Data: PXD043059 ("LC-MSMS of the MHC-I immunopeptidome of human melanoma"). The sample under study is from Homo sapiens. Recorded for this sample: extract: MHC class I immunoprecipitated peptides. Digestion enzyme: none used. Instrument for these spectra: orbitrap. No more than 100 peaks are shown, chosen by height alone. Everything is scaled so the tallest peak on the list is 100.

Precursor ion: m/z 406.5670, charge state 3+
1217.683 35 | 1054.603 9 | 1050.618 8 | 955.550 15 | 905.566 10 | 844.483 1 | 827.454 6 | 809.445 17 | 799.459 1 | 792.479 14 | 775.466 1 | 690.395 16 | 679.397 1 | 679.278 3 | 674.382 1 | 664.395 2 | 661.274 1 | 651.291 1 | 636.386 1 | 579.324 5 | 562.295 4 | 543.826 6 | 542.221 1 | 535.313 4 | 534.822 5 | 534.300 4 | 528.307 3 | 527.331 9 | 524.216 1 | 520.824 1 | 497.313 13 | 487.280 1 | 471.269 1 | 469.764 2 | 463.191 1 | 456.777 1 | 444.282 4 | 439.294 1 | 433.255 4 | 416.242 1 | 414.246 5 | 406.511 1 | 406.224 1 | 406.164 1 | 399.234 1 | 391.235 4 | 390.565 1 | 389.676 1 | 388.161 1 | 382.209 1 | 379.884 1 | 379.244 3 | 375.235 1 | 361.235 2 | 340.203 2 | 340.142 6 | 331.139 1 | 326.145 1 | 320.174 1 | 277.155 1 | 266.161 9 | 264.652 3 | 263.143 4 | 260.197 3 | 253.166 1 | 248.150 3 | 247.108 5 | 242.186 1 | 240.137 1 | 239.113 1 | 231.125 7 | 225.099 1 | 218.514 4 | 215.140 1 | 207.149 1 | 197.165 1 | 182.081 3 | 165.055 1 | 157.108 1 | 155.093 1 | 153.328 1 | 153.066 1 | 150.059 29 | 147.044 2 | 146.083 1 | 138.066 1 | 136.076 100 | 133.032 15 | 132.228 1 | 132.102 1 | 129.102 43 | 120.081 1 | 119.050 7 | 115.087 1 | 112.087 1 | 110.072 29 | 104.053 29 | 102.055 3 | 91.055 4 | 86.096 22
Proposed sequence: YLREKHKIM (99%)
PTMs: none; Precursor error: +3.4 ppm; Matched intensity: 63%; Cleavages seen: 7 of 8; Protein: Dual specificity mitogen-activated protein kinase kinase 1 (MAP2K1, Q02750); Residues: 179-187; Species: Homo sapiens; Order taken from the database: Y1-L2
Annotation: y1 (150.059); y2 (263.143); y3 (391.235); y4²⁺ (264.652); y7²⁺ (471.269); b2 (277.155); b3 (433.255); b4 (562.295); b5 (690.395); b6 (827.454); b7 (955.550); b8²⁺ (534.822); b6-H2O (809.445); b7-NH3²⁺ (469.764); b8-H2O (1050.618); a4 (534.300); a6 (799.459); prec (1217.683); KI internal (242.186); KH internal (266.161); HKI internal (379.244); LRE internal (399.234); REK internal (414.246); LREK internal (527.331); L/I immonium (86.096); E immonium (102.055); M immonium (104.053); H immonium (110.072); R-NH3 immonium (112.087); Y immonium (136.076)